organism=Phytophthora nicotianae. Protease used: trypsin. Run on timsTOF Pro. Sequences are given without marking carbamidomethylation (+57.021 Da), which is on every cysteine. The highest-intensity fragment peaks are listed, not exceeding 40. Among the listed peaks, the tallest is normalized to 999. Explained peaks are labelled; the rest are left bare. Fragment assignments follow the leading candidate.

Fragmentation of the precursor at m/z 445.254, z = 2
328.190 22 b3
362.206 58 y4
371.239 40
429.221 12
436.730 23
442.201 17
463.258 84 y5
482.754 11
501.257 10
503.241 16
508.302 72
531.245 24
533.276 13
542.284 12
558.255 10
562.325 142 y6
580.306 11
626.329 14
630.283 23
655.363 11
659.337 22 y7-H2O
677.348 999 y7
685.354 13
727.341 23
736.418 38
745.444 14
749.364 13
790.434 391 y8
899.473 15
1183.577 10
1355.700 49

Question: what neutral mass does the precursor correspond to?
Subtract 1.00728 from the m/z and multiply the result by 2: 888.493 Da.

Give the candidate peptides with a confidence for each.
VLDVTSGAK 0.99

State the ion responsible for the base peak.
The peak at m/z 677.348 is the ion y7, which here means the last 7 residues (DVTSGAK), charge 1+.

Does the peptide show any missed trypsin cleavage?
No missed sites.